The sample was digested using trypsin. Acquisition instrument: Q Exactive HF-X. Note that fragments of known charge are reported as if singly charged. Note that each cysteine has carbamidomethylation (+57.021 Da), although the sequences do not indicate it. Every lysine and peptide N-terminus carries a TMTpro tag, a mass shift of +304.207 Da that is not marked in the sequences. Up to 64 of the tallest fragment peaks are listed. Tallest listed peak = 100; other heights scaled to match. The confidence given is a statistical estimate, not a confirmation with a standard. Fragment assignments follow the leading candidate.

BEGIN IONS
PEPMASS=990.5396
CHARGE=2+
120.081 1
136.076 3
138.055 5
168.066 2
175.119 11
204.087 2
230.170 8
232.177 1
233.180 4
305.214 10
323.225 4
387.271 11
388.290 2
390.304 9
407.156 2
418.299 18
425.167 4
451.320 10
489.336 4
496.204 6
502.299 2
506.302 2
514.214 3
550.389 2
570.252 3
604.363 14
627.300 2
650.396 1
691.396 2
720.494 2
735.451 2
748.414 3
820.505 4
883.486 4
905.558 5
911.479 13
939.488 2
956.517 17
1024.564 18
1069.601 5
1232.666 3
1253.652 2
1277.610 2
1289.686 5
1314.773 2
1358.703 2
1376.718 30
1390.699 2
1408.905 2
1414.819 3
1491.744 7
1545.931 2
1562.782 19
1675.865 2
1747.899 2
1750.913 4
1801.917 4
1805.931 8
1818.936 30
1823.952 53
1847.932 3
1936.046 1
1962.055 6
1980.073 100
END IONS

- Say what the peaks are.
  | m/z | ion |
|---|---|
| 175.119 | y1 |
| 387.271 | y3 |
| 502.299 | y4 |
| 956.517 | y8 |
| 1069.601 | y9 |
| 1232.666 | y10 |
| 1289.686 | y11 |
| 1376.718 | y12 |
| 1491.744 | y13 |
| 1562.782 | y14 |
| 418.299 | b1 |
| 489.336 | b2 |
| 604.363 | b3 |
| 691.396 | b4 |
| 748.414 | b5 |
| 911.479 | b6 |
| 1024.564 | b7 |
| 939.488 | y8-NH3 |
| 1358.703 | y12-H2O |
| 1675.865 | b13-NH3 |
| 390.304 | a1 |
| 883.486 | a6 |
| 1980.073 | prec |
| 570.252 | int PTQQD |
| 136.076 | immonium Y |
| 305.214 | cleaved tag |

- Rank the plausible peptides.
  {"IADSGYLPTQQDVLR": "99%"}